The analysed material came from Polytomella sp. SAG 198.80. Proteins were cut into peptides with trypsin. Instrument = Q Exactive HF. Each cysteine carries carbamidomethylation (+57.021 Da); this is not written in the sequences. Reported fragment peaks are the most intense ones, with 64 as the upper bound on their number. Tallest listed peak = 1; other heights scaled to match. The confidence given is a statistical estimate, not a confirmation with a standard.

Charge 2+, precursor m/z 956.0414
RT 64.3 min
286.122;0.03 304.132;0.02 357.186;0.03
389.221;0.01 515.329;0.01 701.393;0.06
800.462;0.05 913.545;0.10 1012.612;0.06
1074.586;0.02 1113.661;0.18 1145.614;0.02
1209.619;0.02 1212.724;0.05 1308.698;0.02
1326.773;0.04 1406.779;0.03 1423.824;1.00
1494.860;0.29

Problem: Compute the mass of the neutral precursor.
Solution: 1910.068 Da; that is (m/z − 1.00728) times 2.

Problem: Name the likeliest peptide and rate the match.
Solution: MTAIAPNVTVLVGELVGAR
How sure: near certain, 99%

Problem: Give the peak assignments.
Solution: 1423.824 y(14) | 1494.860 y(15) | 1113.661 y(11) | 913.545 y(9) | 701.393 y(7) | 1012.612 y(10) | 800.462 y(8) | 1212.724 y(12) | 1326.773 y(13) | 286.122 b(3)-18 | 304.132 b(3) | 515.329 y(5)

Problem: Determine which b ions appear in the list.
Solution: b3.

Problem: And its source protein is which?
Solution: Nop domain-containing protein (PPAR00522_LOCUS10683, A0A7S0YG14, Polytomella parva), residues 276 to 294.

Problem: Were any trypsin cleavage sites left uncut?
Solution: No missed sites.